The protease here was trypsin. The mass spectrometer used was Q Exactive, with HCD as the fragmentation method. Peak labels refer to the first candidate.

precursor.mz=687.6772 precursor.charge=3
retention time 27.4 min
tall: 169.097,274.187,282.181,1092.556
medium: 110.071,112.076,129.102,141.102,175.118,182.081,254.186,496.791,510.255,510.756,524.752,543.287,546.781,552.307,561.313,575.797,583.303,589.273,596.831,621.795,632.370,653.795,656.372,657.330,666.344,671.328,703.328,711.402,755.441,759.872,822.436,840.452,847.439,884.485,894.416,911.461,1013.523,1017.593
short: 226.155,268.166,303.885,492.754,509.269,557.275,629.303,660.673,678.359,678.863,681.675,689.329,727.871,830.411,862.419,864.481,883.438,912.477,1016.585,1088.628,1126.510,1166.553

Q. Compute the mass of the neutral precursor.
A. Using (m/z − 1.00728) × 3, the mass is 2060.010 Da.

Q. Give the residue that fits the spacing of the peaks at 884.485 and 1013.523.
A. They sit 129.038 apart, and that matches glutamate (E) (residue mass 129.043).

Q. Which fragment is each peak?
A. y1+ (175.118); y2+ (274.187); y5+ (543.287); y6+ (656.372); y7+ (755.441); y8+ (884.485); y9+ (1013.523); y10++ (575.797); b5+ (629.303); b10++ (524.752); b11++ (589.273); b12++ (653.795); b13++ (703.328); b14++ (759.872); b17++ (894.416); b9-CH4SO+ (847.439); p-CH4SO+++ (666.344); p-H2O+++ (681.675); internal LPG (268.166); Imm-H (110.071)

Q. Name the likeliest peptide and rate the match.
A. M[Oxidation]RVPEGPGAHEEVLPGDVR
Confidence in the match: confident, 99%
Close rivals: none found

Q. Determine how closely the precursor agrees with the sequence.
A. m/z (calc) = 687.6776; error = -0.6 ppm.

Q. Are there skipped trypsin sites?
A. missed=1; after R2.